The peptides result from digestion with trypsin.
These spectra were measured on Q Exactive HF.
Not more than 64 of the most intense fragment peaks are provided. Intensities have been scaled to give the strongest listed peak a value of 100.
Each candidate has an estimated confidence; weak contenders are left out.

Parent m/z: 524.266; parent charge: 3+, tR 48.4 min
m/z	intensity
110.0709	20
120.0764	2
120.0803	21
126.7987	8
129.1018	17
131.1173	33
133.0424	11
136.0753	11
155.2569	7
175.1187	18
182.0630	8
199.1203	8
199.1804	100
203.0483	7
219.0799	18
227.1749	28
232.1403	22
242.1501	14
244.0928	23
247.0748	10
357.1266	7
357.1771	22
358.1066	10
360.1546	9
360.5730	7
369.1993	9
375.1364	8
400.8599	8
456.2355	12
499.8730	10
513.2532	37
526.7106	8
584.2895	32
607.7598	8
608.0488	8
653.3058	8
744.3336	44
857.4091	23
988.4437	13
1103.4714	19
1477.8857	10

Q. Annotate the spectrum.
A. 175.1187: y1; 232.1403: y2; 369.1993: y3; 456.2355: y4; 513.2532: y5; 584.2895: y6; 857.4091: y8; 988.4437: y9; 1103.4714: y10; 227.1749: b2; 607.7598: y11-NH3^2+; 199.1804: a2; 219.0799: int. DM-CO; 242.1501: int. LQ; 244.0928: int. QD; 247.0748: int. DM; 357.1771: int. LQD; 110.0709: immonium H; 133.0424: immonium C(cam)

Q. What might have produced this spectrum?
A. LILQDMLC[Carbamidomethyl]AGSHGR
Chance of being right: 0.99

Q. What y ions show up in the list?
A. y1, y2, y3, y4, y5, y6, y8, y9 and y10.

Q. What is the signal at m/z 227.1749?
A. m/z 227.1749: b2, the first 2 residues (LI), charge 1+.

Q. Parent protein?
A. Serine protease 29 (Prss29, D4AEK6, Rattus norvegicus), residues 208 to 221.

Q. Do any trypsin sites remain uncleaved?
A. None.